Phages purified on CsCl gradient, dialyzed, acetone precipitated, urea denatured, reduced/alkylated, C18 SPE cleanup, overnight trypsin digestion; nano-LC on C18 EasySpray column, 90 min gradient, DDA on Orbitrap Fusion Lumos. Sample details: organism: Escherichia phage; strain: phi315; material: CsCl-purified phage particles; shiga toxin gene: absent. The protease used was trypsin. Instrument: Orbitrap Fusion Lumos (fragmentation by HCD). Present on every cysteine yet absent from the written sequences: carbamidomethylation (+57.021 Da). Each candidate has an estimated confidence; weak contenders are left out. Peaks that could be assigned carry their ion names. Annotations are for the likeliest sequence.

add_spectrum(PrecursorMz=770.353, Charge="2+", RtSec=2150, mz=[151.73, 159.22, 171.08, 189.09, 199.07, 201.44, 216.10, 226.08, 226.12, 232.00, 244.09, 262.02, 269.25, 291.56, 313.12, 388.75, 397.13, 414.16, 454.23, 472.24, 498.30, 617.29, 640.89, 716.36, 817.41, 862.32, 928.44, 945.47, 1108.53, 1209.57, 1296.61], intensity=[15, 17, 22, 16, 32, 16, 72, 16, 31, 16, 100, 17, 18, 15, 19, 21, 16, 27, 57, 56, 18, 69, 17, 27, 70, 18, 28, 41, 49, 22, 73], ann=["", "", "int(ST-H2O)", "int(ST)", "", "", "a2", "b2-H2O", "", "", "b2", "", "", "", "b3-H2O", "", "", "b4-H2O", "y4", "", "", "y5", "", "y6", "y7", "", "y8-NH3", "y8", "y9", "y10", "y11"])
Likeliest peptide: NESTYQTVYGSYK
Match confidence: confident, 99%
Also possible: none close
PTMs: none; Chemical formula: C68H98N16O25; Share of listed intensity explained: 69%; Bond coverage: 8 of 12; Neutral mass: 1538.691 Da